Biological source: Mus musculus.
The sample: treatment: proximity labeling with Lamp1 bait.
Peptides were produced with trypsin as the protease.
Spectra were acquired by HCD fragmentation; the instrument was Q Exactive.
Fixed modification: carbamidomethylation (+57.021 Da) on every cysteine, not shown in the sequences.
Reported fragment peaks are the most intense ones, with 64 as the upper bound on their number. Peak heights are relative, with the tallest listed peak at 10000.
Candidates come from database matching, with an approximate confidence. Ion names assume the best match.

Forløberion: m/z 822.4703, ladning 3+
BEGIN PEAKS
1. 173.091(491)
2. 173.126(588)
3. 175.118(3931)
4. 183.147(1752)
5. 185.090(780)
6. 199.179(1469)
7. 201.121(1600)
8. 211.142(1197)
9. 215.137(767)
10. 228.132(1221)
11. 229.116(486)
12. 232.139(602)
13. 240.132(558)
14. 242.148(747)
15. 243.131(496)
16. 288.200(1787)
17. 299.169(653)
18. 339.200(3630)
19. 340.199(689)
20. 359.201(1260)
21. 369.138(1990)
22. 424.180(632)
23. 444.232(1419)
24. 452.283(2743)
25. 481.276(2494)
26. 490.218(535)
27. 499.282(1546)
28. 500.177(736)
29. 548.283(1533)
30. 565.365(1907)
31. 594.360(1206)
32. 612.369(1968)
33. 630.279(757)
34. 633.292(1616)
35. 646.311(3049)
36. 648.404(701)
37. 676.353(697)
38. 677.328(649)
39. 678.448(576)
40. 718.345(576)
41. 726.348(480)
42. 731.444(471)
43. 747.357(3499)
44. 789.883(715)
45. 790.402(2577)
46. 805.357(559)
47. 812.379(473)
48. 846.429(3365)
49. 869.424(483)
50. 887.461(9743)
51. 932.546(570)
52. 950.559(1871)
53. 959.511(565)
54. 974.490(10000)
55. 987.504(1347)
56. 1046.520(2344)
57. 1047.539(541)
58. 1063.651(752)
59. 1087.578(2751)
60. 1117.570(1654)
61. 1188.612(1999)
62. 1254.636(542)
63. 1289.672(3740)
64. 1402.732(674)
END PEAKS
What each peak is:
175.118 → y1
288.200 → y2
548.283 → y4
677.328 → y5
790.402 → y6
887.461 → y7
444.232 → y7^2
974.490 → y8
1087.578 → y9
1188.612 → y10
1289.672 → y11
1402.732 → y12
242.148 → b3
299.169 → b4
499.282 → b6
612.369 → b7
950.559 → b10
1063.651 → b11
481.276 → b6-H2O
594.360 → b7-H2O
932.546 → b10-H2O
173.126 → int(SI-CO)
183.147 → int(IP-CO)
185.090 → int(SP)
201.121 → int(SI)
211.142 → int(IP)
215.137 → int(LT)
228.132 → int(GLG)
243.131 → int(LE)
339.200 → int(PLQ)
452.283 → int(IPLQ)
565.365 → int(PLQLL)
Best candidate: AGLGSIIPLQLLTTLSPLEMELR [very strong, 99%]
Elemental formula: C111H193N27O33S
Monoisotopic mass: 2464.3975 Da
Precursor error: -3.4 ppm
Intensity explained: 67%
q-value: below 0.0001
Protein match: HECT domain E3 ubiquitin protein ligase 4 (Hectd4, E9Q2E4)
Protein positions: 4264-4286
Probably mixed in: QAADMILLDDNFASIVTGVEEGR/3 at m/z 822.07, with y2 232.139, y6 646.311, y7 747.357, y8 846.429, y9 959.511, y11 1117.570